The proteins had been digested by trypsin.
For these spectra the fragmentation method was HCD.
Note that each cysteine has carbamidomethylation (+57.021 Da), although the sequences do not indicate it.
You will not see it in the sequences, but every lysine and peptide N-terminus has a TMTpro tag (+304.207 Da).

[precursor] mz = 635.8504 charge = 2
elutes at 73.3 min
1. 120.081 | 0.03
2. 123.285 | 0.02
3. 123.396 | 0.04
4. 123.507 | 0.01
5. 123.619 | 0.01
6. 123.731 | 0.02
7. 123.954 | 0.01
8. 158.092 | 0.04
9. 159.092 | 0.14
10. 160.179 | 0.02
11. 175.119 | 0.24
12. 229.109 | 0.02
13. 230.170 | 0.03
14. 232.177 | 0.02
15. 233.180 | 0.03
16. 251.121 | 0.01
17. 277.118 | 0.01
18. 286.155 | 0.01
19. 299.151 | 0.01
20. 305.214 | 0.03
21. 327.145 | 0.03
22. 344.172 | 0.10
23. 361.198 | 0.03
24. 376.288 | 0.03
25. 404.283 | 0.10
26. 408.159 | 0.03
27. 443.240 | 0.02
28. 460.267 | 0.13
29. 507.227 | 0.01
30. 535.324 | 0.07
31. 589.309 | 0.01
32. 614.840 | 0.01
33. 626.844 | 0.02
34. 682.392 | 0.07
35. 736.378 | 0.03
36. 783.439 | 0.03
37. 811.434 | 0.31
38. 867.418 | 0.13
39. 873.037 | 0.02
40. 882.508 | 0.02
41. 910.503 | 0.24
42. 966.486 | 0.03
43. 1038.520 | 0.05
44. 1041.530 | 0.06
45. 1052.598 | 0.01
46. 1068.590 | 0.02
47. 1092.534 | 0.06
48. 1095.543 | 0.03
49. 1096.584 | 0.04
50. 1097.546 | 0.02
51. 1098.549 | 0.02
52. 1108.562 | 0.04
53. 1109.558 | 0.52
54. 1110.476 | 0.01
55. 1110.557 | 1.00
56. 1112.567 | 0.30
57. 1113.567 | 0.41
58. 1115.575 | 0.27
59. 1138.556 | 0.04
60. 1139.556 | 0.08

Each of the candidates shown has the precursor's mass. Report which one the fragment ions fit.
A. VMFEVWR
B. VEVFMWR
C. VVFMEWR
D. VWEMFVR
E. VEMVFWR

Candidate A, VMFEVWR.

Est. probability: 99%
Fragment assignments: b4 at 811.434, b5 at 910.503, y1 at 175.119, imm W at 159.092, y6 at 867.418, y3 at 460.267, y2-NH3 at 344.172, b1 at 404.283, b3 at 682.392, b2 at 535.324, y1-NH3 at 158.092, b6 at 1096.584, y2 at 361.198, y5 at 736.378, imm F at 120.081, a1 at 376.288, internal-MFE at 408.159, a4 at 783.439, intact tag at 305.214, parent-H2O++ at 626.844, a5 at 882.508, y3-NH3 at 443.240, a6 at 1068.590, y4 at 589.309, internal-MFEV at 507.227, y4-H2O++ at 286.155